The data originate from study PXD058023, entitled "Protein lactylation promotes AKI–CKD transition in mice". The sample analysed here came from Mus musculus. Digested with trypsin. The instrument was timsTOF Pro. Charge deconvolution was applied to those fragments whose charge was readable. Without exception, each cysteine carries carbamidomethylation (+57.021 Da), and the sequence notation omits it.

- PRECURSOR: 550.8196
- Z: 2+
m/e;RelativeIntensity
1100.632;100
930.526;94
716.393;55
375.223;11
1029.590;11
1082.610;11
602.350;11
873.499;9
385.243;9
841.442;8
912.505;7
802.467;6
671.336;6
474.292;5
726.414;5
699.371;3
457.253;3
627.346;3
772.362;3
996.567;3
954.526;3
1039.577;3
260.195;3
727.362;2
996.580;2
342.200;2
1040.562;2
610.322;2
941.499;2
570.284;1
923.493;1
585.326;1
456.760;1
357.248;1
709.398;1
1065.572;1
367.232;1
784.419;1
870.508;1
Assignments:
y2 +LK: 260.195
y3 +D: 375.223
y4 +V: 474.292
y5 +Q: 602.350
y6 +N: 716.393
y7 +K(hib): 930.526
y8 +V: 1029.590
b3 +AVK(hib): 385.243
b5 +NQ: 627.346
b6 +V: 726.414
b7 +D: 841.442
b8 +L: 954.526
y5-NH3: 585.326
y6-NH3: 699.371
y7-H2O++: 456.760
y7-NH3++: 457.253
b3-H2O: 367.232
b5-NH3: 610.322
a3: 357.248
precursor: 1100.632
Leading candidate: AVK(hib)NQVDLK, 0.90
Calculated mass: 1099.6237 Da
Mass error: +0.8 ppm
Intensity explained: 84%
Cleavages seen: 8 of 8
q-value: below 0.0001
Source protein: Na(+)/H(+) exchange regulatory cofactor NHE-RF3 (Pdzk1, Q9JIL4)
Species: Mus musculus
Neutral mass: 1099.625 Da
Order taken from the database: none